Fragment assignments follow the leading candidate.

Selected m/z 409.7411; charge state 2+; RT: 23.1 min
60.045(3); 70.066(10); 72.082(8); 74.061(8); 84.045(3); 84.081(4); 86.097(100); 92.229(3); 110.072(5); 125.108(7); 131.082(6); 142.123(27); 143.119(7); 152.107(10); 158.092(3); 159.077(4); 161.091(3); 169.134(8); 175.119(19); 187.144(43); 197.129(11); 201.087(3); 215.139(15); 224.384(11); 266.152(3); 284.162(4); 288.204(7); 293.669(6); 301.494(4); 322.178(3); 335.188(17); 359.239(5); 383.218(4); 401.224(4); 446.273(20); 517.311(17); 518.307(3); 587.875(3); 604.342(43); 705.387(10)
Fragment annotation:
60.045	S immonium
74.061	T immonium
86.097	L/I immonium
131.082	internal SA-CO
158.092	y(1)-NH3
159.077	internal SA
175.119	y(1)
187.144	a(2)
197.129	b(2)-H2O
215.139	b(2)
284.162	b(3)-H2O
288.204	y(2)
293.669	y(6)-H2O++
359.239	y(3)
401.224	prec-NH3++
446.273	y(4)
517.311	y(5)
604.342	y(6)
705.387	y(7)
Call: LTSASALR (confidence 99%)
Molecular formula: C34H63N11O12; Calculated mass: 817.4658 Da; Mass error: +2.3 ppm; Intensity explained: 69%; Bond coverage: 7 of 7; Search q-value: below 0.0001; Protein: Zinc-dependent metalloprotease (OGH68_24310, A0ABY6IC29); Observed mass: 817.468 Da; Order not shown by the fragments: none

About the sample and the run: Sample species: Streptomyces peucetius subsp. caesius. Digest: trypsin. Instrument: Q Exactive HF, HCD.